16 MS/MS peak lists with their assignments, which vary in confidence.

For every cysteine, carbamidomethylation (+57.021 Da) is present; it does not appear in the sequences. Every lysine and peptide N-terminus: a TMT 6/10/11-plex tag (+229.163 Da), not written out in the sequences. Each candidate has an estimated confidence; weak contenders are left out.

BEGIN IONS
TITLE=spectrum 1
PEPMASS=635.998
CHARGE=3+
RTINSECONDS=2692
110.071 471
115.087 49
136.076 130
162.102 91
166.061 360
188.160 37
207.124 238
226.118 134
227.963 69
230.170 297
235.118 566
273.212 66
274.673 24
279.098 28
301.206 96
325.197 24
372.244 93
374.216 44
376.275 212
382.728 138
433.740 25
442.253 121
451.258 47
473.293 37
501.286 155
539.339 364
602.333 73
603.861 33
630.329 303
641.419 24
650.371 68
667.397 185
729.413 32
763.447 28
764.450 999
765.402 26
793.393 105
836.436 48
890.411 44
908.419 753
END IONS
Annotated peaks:
y1: 376.275
y2: 539.339
y3: 667.397
y4: 764.450
y4^2+: 382.728
y5^2+: 451.258
b1: 301.206
b2: 372.244
b3: 501.286
b4: 630.329
b5: 793.393
b6: 908.419
y3-NH3: 650.371
y4-NH3^2+: 374.216
b6-H2O: 890.411
a1: 273.212
a3: 473.293
a4: 602.333
a5: 765.402
PH-CO internal: 207.124
PQ internal: 226.118
PH internal: 235.118
YD internal: 279.098
immonium H: 110.071
immonium Y: 136.076
tag ion: 230.170
Proposed sequence: AAEEYDPHPQYK (99%)
Mods: only the fixed ones
Intensity explained: 85%
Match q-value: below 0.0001
Protein's organism: Drosophila melanogaster
Residues the ladder does not order: none

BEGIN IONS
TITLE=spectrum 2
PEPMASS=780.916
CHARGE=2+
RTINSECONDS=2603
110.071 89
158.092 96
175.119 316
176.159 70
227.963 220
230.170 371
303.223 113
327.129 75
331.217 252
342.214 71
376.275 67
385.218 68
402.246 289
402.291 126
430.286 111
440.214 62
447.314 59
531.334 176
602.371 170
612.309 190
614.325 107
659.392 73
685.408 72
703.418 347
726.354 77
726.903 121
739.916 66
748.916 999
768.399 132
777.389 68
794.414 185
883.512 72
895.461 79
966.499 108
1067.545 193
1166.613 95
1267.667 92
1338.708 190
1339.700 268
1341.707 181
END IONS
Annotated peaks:
y1: 175.119
y3: 402.246
y5: 614.325
b1: 331.217
b2: 430.286
b3: 531.334
b4: 602.371
b5: 703.418
y1-NH3: 158.092
y3-NH3: 385.218
y7-CH4SO: 794.414
y8-CH4SO: 895.461
y9-CH4SO: 966.499
y10-CH4SO: 1067.545
y11-CH4SO: 1166.613
b5-H2O: 685.408
b7-CH4SO: 883.512
a1: 303.223
a2: 402.291
parent-CH4SO^2+: 748.916
PDN internal: 327.129
PDNL internal: 440.214
tag ion: 230.170
Proposed sequence: TVTATPM[Oxidation]PDNLR (99%)
Mods: oxidation on M7
Intensity explained: 69%
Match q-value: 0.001
Residues the ladder does not order: P6-M7, P8-D9, N10-L11

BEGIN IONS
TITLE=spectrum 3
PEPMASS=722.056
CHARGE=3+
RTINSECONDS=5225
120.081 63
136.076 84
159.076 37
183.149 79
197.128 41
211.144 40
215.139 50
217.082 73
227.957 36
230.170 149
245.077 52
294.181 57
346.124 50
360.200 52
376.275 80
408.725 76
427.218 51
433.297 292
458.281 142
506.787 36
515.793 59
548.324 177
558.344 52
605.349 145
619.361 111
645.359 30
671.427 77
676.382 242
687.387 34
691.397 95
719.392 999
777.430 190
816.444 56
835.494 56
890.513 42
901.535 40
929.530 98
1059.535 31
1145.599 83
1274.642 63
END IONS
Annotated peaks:
y1: 376.275
y2: 433.297
y3: 548.324
y4: 619.361
y5: 676.382
y6: 777.430
y7: 890.513
b2: 458.281
b3: 605.349
b4: 719.392
b5: 816.444
b6: 929.530
b8: 1145.599
b9: 1274.642
a4: 691.397
a6: 901.535
TG internal: 159.076
PL-CO internal: 183.149
LT-H2O internal: 197.128
PL internal: 211.144
LT internal: 215.139
TD internal: 217.082
DE internal: 245.077
TDE internal: 346.124
PLTD internal: 427.218
immonium F: 120.081
tag ion: 230.170
Proposed sequence: LDFNPLTDELTGADGK (99%)
Mods: only the fixed ones
Intensity explained: 84%
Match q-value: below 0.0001
Protein's organism: Drosophila melanogaster
Residues the ladder does not order: L1-D2, T7-D8

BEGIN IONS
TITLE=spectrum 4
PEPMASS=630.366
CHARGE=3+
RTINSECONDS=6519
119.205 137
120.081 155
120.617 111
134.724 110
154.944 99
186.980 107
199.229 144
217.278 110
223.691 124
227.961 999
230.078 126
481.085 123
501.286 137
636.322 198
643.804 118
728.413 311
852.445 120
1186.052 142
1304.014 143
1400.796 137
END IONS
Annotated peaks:
y4: 636.322
b3: 501.286
b6: 728.413
immonium F: 120.081
Proposed sequence: DVGIGGVISLLWFQR (60%)

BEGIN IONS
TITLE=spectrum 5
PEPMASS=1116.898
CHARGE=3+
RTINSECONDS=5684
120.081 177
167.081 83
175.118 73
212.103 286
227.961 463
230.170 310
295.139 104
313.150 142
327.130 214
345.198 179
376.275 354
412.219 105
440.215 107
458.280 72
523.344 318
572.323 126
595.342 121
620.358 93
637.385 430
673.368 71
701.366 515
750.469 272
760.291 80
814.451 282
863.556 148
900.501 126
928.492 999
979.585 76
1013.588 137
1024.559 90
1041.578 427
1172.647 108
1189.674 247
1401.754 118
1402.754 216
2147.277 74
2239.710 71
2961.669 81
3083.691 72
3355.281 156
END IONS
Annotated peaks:
y1: 376.275
y2: 523.344
y3: 637.385
y4: 750.469
y5: 863.556
y8: 1189.674
y8^2+: 595.342
y10: 1401.754
b1: 345.198
b2: 458.280
b3: 572.323
b4: 701.366
b5: 814.451
b6: 928.492
b7: 1041.578
y3-NH3: 620.358
y8-NH3: 1172.647
b7-NH3: 1024.559
a4: 673.368
a6: 900.501
a7: 1013.588
PN internal: 212.103
PNT-H2O internal: 295.139
PNT internal: 313.150
DPN internal: 327.130
PNDL internal: 440.215
immonium F: 120.081
tag ion: 230.170
Proposed sequence: DINELNLPNTCATDFPDPNDLLNFK (99%)
Mods: only the fixed ones
Intensity explained: 81%
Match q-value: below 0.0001
Protein's organism: Drosophila melanogaster
Residues the ladder does not order: P8-F15, P16-D17, P18-D20

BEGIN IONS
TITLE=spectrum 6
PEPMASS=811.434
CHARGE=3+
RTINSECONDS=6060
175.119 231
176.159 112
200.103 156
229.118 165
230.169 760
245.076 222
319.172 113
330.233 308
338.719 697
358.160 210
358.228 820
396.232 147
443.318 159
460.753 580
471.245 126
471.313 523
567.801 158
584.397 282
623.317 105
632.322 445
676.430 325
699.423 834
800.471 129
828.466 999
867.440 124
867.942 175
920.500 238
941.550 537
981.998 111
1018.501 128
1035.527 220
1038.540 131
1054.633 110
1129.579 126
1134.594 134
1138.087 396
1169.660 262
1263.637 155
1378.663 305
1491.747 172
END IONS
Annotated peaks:
y1: 175.119
y3: 319.172
y4: 676.430
y4^2+: 338.719
y5^2+: 396.232
y6: 920.500
y6^2+: 460.753
y7: 1035.527
y8: 1134.594
y8^2+: 567.801
y9: 1263.637
y9^2+: 632.322
y10: 1378.663
y11: 1491.747
y13^2+: 867.440
b1: 358.228
b2: 471.313
b3: 584.397
b4: 699.423
b5: 828.466
b6: 941.550
b7: 1054.633
b8: 1169.660
y7-NH3: 1018.501
y9-H2O^2+: 623.317
a1: 330.233
a2: 443.318
a5: 800.471
LD internal: 229.118
DE internal: 245.076
LDE internal: 358.160
ILDE internal: 471.245
tag ion: 230.169
y13^2+ isotope: 867.942
Proposed sequence: QILDELIDEVDEDKSGR (99%)
Mods: only the fixed ones
Intensity explained: 91%
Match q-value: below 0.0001
Protein's organism: Drosophila melanogaster
Residues the ladder does not order: S15-G16

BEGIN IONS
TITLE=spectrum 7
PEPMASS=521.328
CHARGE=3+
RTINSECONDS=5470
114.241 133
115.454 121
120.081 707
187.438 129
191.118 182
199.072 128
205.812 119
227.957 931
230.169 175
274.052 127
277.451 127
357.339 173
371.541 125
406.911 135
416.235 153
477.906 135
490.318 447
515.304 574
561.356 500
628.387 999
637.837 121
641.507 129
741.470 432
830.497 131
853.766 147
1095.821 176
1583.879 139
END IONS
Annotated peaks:
y2: 490.318
y3: 561.356
b2: 416.235
b3: 515.304
b4: 628.387
b5: 741.470
immonium F: 120.081
tag ion: 230.169
Proposed sequence: DAVLLIFANK (99%)
Mods: only the fixed ones
Intensity explained: 54%
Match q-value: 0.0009
Protein's organism: Drosophila melanogaster
Residues the ladder does not order: D1-A2, I6-F7, N9-K10

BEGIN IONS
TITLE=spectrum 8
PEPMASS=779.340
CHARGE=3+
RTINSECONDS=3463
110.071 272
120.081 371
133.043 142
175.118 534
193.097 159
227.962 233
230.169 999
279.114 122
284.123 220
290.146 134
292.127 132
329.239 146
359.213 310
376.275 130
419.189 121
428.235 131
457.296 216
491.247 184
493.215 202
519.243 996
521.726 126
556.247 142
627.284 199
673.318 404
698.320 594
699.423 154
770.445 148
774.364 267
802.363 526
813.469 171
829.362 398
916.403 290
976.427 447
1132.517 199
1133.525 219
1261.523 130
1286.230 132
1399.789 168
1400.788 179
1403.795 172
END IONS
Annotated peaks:
y1: 175.118
y2: 290.146
y3: 419.189
y4: 556.247
y5: 627.284
y6: 698.320
y7: 829.362
y8: 976.427
y10: 1132.517
b1: 359.213
b2: 519.243
b4: 673.318
b5: 802.363
b6: 916.403
b10: 1261.523
a2: 491.247
a5: 774.364
FM internal: 279.114
PGE internal: 284.123
immonium H: 110.071
immonium F: 120.081
immonium C(cam): 133.043
tag ion: 230.169
y10 isotope: 1133.525
Proposed sequence: ECPGENCGAGVFMAAHEDR (99%)
Mods: only the fixed ones
Intensity explained: 76%
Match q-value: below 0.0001
Protein's organism: Drosophila melanogaster
Residues the ladder does not order: P3-G4, C7-A9

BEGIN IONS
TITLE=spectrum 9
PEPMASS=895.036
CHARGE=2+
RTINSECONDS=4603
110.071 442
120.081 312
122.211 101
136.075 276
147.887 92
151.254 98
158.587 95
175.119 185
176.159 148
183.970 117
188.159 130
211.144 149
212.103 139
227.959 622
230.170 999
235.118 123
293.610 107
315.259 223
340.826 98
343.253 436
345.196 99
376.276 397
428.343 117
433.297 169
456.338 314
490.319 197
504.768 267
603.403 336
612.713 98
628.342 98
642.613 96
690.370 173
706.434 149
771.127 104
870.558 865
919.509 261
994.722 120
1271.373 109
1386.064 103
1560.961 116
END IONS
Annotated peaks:
y1: 376.276
y2: 490.319
y6: 870.558
b1: 343.253
b2: 456.338
b3: 603.403
b6: 919.509
a1: 315.259
a2: 428.343
immonium F: 120.081
tag ion: 230.170
Proposed sequence: LIFSNDPGIINK (99%)
Mods: only the fixed ones
Intensity explained: 49%
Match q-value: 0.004
Residues the ladder does not order: S4-D6, P7-I10

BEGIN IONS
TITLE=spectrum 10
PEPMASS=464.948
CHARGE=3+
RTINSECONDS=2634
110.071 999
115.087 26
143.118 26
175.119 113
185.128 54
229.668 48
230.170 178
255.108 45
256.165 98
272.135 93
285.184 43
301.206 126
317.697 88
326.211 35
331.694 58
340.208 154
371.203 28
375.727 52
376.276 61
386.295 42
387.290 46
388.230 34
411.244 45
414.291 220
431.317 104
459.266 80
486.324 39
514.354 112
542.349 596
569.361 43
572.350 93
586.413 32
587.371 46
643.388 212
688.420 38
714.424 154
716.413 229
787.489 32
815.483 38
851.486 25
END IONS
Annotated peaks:
y1: 175.119
y3: 388.230
y4: 459.266
y5: 572.350
y6: 643.388
y7: 714.424
y8: 851.486
b1: 301.206
b2: 414.291
b3: 542.349
b4^2+: 340.208
b5^2+: 375.727
b6^2+: 411.244
y2-NH3: 272.135
y3-NH3: 371.203
b4-NH3^2+: 331.694
a2: 386.295
a3: 514.354
AL internal: 185.128
AAL internal: 256.165
immonium H: 110.071
tag ion: 230.170
Proposed sequence: ALQHAALAVNR (99%)
Mods: only the fixed ones
Intensity explained: 78%
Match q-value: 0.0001
Protein's organism: Drosophila melanogaster
Residues the ladder does not order: V9-N10

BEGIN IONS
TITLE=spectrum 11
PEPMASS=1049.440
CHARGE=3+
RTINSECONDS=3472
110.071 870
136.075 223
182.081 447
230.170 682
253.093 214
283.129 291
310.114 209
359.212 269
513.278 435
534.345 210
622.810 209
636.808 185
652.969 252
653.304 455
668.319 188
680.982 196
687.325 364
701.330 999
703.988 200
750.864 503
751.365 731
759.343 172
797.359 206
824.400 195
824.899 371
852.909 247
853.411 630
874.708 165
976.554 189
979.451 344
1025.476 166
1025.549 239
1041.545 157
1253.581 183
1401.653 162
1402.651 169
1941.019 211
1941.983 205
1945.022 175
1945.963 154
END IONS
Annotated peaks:
y1: 182.081
y2: 283.129
b4: 1025.549
b4^2+: 513.278
b6^2+: 636.808
b7: 1401.653
b7^2+: 701.330
b8^2+: 750.864
b9^2+: 824.400
b10^2+: 852.909
GHD internal: 310.114
immonium H: 110.071
immonium Y: 136.075
tag ion: 230.170
b8^2+ isotope: 751.365
b9^2+ isotope: 824.899
b7 isotope: 1402.651
Proposed sequence: KYCDSCEVFGHDTSECADDETY (90%)
Mods: only the fixed ones
Intensity explained: 56%
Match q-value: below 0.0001
Protein's organism: Drosophila melanogaster
Residues the ladder does not order: K1-D4, S5-C6, H11-E20

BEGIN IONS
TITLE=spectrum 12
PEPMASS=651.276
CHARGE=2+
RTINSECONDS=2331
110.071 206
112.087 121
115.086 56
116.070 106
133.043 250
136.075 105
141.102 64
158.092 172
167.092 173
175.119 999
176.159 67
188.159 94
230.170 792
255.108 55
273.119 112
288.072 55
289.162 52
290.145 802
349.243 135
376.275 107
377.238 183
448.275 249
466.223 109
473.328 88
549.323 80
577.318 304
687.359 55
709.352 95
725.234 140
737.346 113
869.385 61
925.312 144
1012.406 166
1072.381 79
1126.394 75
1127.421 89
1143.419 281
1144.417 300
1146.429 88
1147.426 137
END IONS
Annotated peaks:
y1: 175.119
y2: 290.145
y5: 725.234
y7: 925.312
b1: 377.238
b2: 448.275
b3: 577.318
b4: 737.346
b6: 1012.406
y1-NH3: 158.092
y2-NH3: 273.119
a1: 349.243
a3: 549.323
a4: 709.352
immonium R-NH3: 112.087
immonium C(cam): 133.043
tag ion: 230.170
Proposed sequence: FAECCDDR (99%)
Mods: only the fixed ones
Intensity explained: 66%
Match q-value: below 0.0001
Residues the ladder does not order: C5-D6

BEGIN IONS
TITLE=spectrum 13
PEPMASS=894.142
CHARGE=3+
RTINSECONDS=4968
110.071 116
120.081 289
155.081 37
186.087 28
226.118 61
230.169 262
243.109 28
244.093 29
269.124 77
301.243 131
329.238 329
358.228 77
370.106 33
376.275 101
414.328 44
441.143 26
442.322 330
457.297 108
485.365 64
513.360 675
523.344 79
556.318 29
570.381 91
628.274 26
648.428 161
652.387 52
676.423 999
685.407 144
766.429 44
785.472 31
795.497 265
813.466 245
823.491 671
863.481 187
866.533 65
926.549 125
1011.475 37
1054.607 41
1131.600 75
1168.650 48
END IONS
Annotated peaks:
y1: 376.275
y2: 523.344
y3: 652.387
y4: 766.429
y5: 863.481
y8: 1131.600
b1: 358.228
b2: 457.297
b3: 570.381
b4: 685.407
b5: 813.466
b6: 926.549
b7: 1054.607
b9: 1168.650
a5: 785.472
QGG internal: 243.109
PGN internal: 269.124
immonium F: 120.081
tag ion: 230.169
Proposed sequence: QVIDQIQGGFFSPGNPNEFK (99%)
Mods: only the fixed ones
Intensity explained: 34%
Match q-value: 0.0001
Protein's organism: Drosophila melanogaster
Residues the ladder does not order: F10-S12, P13-N15

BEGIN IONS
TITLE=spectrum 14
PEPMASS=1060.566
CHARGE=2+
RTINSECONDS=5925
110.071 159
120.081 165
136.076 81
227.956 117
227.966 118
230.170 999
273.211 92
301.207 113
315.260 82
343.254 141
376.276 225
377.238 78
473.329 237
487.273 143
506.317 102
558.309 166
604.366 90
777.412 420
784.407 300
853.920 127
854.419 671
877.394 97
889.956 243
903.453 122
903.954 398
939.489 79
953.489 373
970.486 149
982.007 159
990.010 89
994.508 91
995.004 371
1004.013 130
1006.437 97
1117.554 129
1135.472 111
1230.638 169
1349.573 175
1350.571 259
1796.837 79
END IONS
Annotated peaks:
y1: 376.276
y5: 777.412
b1: 343.254
b2: 506.317
b4: 784.407
b5: 970.486
b6: 1117.554
b7: 1230.638
a1: 315.260
immonium F: 120.081
immonium Y: 136.076
tag ion: 230.170
Proposed sequence: LYYDWFLIPGSCK (99%)
Mods: only the fixed ones
Intensity explained: 37%
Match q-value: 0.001
Protein's organism: Drosophila melanogaster
Residues the ladder does not order: Y3-D4, P9-C12

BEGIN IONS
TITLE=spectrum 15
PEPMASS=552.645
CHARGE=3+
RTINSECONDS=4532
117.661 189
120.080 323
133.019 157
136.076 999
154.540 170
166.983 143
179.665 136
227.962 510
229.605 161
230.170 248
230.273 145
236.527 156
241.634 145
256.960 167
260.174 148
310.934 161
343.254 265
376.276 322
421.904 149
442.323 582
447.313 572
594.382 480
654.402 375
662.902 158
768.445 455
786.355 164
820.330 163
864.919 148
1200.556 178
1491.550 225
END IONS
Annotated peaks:
y1: 376.276
y2: 447.313
y3: 594.382
b1: 343.254
b2: 442.323
b4: 654.402
b5: 768.445
immonium F: 120.080
immonium Y: 136.076
tag ion: 230.170
Proposed sequence: IVPDNYMFAK (99%)
Mods: only the fixed ones
Intensity explained: 56%
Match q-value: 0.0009
Protein's organism: Drosophila melanogaster
Residues the ladder does not order: P3-D4, Y6-M7

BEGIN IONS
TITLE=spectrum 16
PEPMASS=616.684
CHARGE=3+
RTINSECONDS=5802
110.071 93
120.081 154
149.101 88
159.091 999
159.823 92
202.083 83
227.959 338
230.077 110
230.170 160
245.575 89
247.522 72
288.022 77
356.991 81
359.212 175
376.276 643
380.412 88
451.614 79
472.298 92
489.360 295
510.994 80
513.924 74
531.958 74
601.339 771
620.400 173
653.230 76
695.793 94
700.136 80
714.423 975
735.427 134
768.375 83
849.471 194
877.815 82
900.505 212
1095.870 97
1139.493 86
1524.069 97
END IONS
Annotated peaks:
y1: 376.276
y2: 489.360
y3: 620.400
y4: 735.427
y5: 849.471
b1: 359.212
b2: 472.298
b3: 601.339
b4: 714.423
b5: 900.505
ND-CO internal: 202.083
ND internal: 230.077
immonium W: 159.091
tag ion: 230.170
Proposed sequence: ELELWVNDMIK (99%)
Mods: only the fixed ones
Intensity explained: 70%
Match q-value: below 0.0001
Protein's organism: Drosophila melanogaster
Residues the ladder does not order: none

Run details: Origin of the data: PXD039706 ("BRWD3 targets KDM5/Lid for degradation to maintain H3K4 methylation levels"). The sample originates from Drosophila melanogaster. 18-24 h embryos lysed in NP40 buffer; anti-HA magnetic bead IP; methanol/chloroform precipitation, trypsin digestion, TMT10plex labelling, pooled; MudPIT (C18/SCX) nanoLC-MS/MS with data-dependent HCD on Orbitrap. Sample details: material: embryos; time: 18-24 h after egg laying; extract: anti-HA immunoprecipitation; mixed conditions: BRWD3-HA IP and Oregon-R control IP, 3 replicates each. The digesting enzyme was trypsin. Run on Orbitrap Fusion, fragmented with HCD.